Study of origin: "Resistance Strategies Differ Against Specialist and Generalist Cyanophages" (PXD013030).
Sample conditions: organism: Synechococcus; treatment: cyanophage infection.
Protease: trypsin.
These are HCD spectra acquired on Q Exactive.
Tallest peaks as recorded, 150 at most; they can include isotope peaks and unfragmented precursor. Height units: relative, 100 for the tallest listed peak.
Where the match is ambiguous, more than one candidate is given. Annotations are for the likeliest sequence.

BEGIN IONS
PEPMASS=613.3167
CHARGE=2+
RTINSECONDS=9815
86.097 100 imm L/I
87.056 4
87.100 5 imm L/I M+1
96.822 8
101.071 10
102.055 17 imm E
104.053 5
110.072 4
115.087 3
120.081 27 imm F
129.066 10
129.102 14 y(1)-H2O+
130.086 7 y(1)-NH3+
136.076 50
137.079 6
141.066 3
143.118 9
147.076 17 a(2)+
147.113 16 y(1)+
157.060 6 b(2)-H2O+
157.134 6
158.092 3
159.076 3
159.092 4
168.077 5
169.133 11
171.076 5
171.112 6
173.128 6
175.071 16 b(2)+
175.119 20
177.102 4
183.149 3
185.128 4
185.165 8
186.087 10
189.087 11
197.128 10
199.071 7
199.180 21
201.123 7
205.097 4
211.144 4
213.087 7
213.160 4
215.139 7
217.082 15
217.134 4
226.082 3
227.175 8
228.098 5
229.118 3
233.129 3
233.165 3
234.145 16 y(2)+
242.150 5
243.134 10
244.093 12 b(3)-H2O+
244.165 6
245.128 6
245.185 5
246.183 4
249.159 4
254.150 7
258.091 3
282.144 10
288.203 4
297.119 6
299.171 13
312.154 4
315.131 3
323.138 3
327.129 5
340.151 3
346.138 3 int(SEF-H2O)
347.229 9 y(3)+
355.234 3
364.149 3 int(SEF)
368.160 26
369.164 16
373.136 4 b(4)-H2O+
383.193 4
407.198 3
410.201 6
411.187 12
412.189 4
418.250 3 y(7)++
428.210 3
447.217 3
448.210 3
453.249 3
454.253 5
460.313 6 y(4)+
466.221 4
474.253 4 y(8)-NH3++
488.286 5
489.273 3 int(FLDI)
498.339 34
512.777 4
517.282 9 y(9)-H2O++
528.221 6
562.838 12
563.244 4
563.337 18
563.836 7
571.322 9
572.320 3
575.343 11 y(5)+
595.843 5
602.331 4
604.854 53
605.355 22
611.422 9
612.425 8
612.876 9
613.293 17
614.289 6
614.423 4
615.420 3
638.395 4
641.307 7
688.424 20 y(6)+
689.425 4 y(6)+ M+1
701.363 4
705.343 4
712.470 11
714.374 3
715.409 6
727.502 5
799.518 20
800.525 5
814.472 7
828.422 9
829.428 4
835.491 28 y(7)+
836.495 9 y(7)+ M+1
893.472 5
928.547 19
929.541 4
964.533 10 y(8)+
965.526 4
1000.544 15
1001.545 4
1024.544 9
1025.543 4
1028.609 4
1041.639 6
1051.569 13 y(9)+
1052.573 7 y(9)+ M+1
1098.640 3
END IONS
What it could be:
#1 SSSEFLDIISK: firm, 99%
Chemical formula: C54H88N12O20; Precursor mass error: -4.0 ppm; Bonds covered: 9 of 10; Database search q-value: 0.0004; Neutral mass: 1224.619 Da
Further peaks fit a co-eluting peptide: QGLESTLPLLR (2+), giving y(1)+ 175.119, b(2)+ 186.087, y(2)+ 288.203, b(3)+ 299.171, b(4)+ 428.210, y(4)+ 498.339, y(5)+ 611.422, y(6)+ 712.470, y(8)+ 928.547